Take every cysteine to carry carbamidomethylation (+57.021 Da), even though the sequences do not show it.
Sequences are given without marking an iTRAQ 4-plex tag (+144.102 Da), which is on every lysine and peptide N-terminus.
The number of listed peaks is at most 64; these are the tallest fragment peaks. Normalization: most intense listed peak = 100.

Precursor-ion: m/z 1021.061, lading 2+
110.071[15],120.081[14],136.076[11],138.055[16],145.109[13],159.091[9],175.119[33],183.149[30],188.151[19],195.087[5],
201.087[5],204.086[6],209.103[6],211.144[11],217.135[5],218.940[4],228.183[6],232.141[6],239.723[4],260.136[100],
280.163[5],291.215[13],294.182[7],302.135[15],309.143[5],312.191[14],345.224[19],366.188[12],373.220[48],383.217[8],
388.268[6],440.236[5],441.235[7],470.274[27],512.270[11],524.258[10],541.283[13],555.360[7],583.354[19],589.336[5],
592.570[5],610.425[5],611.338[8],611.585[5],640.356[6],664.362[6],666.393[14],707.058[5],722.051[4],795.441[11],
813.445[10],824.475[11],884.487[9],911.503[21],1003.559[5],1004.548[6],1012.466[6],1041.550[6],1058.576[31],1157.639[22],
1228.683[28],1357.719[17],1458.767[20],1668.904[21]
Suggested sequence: DLPITEAVFSALVTGHAR (99%)
Monoisotopic mass: 2040.1126 Da
Bonds covered: 15 of 17
Protein: Leucine-rich PPR motif-containing protein, mitochondrial (Lrpprc, Q6PB66)
Organism: Mus musculus
Residues whose order the peaks leave open: A11-L12, H16-A17
Peak identities:
* 110.071 = H immonium
* 120.081 = F immonium
* 145.109 = whole tag
* 175.119 = y1
* 183.149 = int. LP-CO
* 195.087 = int. GH
* 201.087 = int. EA
* 209.103 = int. HA
* 211.144 = int. LP
* 232.141 = a1
* 260.136 = b1
* 294.182 = int. PIT-H2O
* 302.135 = int. TEA
* 312.191 = int. PIT
* 345.224 = a2
* 366.188 = y3-NH3
* 373.220 = b2
* 383.217 = y3
* 440.236 = y4
* 441.235 = int. PITE
* 470.274 = b3
* 512.270 = int. PITEA
* 524.258 = y5-NH3
* 541.283 = y5
* 555.360 = a4
* 583.354 = b4
* 611.338 = int. PITEAV
* 640.356 = y6
* 666.393 = b5-H2O
* 795.441 = b6-H2O
* 813.445 = b6
* 824.475 = y8
* 884.487 = b7
* 911.503 = y9
* 1041.550 = y10-NH3
* 1058.576 = y10
* 1157.639 = y11
* 1228.683 = y12
* 1357.719 = y13
* 1458.767 = y14
* 1668.904 = y16

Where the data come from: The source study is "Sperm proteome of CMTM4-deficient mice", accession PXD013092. Taxon: Mus musculus. Sample conditions: material: sperm; itraq mix: Cmtm4 knockout and wild type. The proteins were cleaved with trypsin. Analysis was carried out on Q Exactive.